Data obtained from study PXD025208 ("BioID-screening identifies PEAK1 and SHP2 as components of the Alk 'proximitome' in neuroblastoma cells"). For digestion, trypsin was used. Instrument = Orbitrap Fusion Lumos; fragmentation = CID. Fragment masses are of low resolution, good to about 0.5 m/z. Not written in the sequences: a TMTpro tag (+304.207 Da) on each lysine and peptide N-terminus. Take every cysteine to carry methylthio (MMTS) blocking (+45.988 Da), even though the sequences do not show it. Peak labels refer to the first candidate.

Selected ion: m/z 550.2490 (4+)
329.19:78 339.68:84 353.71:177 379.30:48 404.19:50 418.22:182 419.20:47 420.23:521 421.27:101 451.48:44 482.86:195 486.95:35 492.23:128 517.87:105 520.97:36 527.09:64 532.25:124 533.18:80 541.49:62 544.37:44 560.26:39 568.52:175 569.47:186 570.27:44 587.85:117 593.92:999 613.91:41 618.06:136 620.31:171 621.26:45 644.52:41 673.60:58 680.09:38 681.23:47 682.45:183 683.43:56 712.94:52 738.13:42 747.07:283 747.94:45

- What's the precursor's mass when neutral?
  With 1.00728 as the proton mass, (m/z − 1.00728) × 4 = 2196.967 Da.

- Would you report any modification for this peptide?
  The answer is no.

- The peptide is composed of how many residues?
  Its length is 16 residues.

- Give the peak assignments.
  - 329.19: y3 +PGR
- 492.23: y4 +Y
- 620.31: y5 +Q
- 486.95: y9++
- 568.52: y10++ +Y
- 618.06: y11++ +V
- 682.45: y12++ +E
- 747.07: y13++ +E
- 593.92: y15+++ +CH
- 420.23: b1 +D
- 353.71: b3++ +CH
- 418.22: b4++ +E
- 482.86: b5++ +E
- 532.25: b6++ +V
- 421.27: b1 isotope
- 621.26: y5 isotope

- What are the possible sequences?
  - DCHEEVYAGSHQYPGR - 99%

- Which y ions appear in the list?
  y3, y4, y5, y9, y10, y11, y12, y13 and y15.

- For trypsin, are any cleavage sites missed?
  Zero missed sites.

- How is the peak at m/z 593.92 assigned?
  Ion y15+++ is the peak at m/z 593.92: the last 15 residues (CHEEVYAGSHQYPGR), charge 3+.

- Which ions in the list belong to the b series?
  b1, b3, b4, b5 and b6.